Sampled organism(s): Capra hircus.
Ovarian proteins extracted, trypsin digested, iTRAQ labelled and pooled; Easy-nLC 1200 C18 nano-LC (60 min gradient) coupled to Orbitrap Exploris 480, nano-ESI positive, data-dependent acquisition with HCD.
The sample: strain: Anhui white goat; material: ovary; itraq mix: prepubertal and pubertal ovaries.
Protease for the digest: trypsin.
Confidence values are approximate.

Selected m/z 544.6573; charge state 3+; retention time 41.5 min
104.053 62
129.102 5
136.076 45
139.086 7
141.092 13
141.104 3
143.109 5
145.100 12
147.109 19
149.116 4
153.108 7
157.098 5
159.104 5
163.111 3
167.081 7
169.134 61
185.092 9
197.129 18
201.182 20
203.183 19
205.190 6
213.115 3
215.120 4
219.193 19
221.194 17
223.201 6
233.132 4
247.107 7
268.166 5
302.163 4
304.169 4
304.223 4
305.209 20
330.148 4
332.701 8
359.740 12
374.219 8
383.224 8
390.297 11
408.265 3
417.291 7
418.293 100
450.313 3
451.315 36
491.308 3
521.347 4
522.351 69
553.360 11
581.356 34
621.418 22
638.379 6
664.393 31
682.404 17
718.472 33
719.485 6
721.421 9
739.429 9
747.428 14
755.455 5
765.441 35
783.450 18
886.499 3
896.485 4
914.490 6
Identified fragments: 451.315 y1 | 522.351 y2 | 621.418 y3 | 718.472 y4 | 359.740 y4++ | 418.293 b1 | 581.356 b2 | 682.404 b3 | 783.450 b4 | 914.490 b5 | 664.393 b3-H2O | 765.441 b4-H2O | 896.485 b5-H2O | 390.297 a1 | 553.360 a2 | 755.455 a4 | 886.499 a5 | 169.134 int PV-CO | 197.129 int PV | 268.166 int PVA | 330.148 int TMP | 104.053 immonium M | 136.076 immonium Y | 305.209 tag ion
Ranked matches:
- [+304.2054]-LYTTMPVAK[+304.2054] [99%]
Modifications: an iTRAQ 8-plex tag on the N-terminus and an iTRAQ 8-plex tag on K9
Molecular formula: C61[13C]14H126N16[15N]2O19S
Monoisotopic mass: 1630.9578 Da
Precursor error: -4.7 ppm
Intensity explained: 68%
Bonds covered: 8 of 8
Source protein: Eukaryotic translation initiation factor 3 subunit L (EIF3L, A0A8C2SG83)
Protein positions: 466-474
Protein's organism: Capra hircus
Order taken from the database: none